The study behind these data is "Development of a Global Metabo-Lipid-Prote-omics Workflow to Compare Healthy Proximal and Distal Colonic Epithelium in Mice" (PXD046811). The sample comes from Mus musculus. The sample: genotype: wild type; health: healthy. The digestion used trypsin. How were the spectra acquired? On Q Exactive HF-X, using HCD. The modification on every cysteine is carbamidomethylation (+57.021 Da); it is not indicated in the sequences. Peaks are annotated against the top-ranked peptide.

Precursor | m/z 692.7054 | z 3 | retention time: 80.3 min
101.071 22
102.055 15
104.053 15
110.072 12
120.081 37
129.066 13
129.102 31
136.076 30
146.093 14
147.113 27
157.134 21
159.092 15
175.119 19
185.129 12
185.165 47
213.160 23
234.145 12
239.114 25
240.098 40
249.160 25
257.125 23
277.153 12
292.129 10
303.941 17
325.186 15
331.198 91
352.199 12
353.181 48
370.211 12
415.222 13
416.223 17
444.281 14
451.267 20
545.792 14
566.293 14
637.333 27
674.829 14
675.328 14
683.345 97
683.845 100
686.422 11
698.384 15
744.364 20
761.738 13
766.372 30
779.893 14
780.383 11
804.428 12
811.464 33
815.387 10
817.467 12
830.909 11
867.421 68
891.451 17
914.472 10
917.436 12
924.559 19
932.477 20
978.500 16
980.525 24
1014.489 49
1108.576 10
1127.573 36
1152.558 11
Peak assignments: y1-H2O (129.10), y1 (147.11), a2 (185.17), b2 (213.16), y2 (234.15), y3 (331.20), y4 (444.28), b6 (698.38), y7 (804.43), b7 (811.46), y8 (891.45), b8 (924.56), y17++ (932.48), y9 (978.50), y11 (1152.56)
Peptide candidates: {"IVDDRVILSSSSSCLLPSK": "99%"}
Modifications: only the fixed ones
Theoretical neutral mass: 2075.0933 Da
Matched intensity: 25%
Cleavages seen: 11 of 18
Protein match: Lambda-crystallin homolog (Cryl1, Q99KP3)
Protein positions: 112-130
Organism: Mus musculus
Precursor neutral mass: 2075.094 Da
Order not fixed by the main ion series: I1-V2, D3-V6, S13-L15
Probable co-eluting peptide: QQLFTEADYLR (2+, m/z 692.35): y1 (175.12), b2 (257.13), b3 (370.21), y3 (451.27), y4 (566.29), y5 (637.33), y6 (766.37), y7 (867.42), y8 (1014.49), y9 (1127.57)